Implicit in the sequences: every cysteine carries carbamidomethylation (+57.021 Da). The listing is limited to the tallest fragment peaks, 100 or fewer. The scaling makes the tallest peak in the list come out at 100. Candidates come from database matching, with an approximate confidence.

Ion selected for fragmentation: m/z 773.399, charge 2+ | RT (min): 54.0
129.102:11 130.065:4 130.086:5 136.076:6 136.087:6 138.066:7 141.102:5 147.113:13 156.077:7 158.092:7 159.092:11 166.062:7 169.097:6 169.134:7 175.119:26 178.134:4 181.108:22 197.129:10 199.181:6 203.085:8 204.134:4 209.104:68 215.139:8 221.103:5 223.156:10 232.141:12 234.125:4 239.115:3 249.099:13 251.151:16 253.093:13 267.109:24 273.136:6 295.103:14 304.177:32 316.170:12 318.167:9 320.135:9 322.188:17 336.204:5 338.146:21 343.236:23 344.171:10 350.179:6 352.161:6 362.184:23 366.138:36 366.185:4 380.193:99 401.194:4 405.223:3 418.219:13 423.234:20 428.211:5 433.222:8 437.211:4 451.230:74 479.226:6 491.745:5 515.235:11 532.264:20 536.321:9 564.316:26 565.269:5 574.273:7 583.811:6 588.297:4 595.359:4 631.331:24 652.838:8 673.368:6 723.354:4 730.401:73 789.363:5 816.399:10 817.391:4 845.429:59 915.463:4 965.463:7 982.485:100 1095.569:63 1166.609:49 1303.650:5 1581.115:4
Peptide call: LEHALHDVVNWGR, 0.99
Formula: C69H104N22O19; Monoisotopic mass: 1544.7848 Da; Intensity explained: 74%; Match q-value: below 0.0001; Observed mass: 1544.783 Da
Peak labels: 175.119 (y1), 232.141 (y2), 418.219 (y3), 532.264 (y4), 631.331 (y5), 730.401 (y6), 845.429 (y7), 982.485 (y8), 491.745 (y8(2+)), 1095.569 (y9), 1166.609 (y10), 583.811 (y10(2+)), 380.193 (b3), 451.230 (b4), 564.316 (b5), 816.399 (b7), 915.463 (b8), 158.092 (y1-17), 401.194 (y3-17), 515.235 (y4-17), 965.463 (y8-17), 362.184 (b3-18), 433.222 (b4-18), 215.139 (a2), 423.234 (a4), 536.321 (a5), 181.108 (internal-HA-28), 209.104 (internal-HA), 223.156 (internal-LH-28), 239.115 (internal-EH-28), 249.099 (internal-EH-18), 251.151 (internal-LH), 253.093 (internal-HD), 267.109 (internal-EH), 320.135 (internal-EHA-18), 322.188 (internal-HAL), 338.146 (internal-EHA), 352.161 (internal-HDV), 428.211 (internal-DVVN), 437.211 (internal-ALHD), 159.092 (immonium W)

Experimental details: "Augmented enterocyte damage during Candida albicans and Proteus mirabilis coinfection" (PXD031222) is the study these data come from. Organisms in this study: Candida albicans and Proteus mirabilis HI4320. Conditions of this sample: strain: HI4320; medium: KBM cell culture medium; treatment: none (unconditioned medium); time: 5 h. The digestion used trypsin. MS instrument: Q Exactive HF.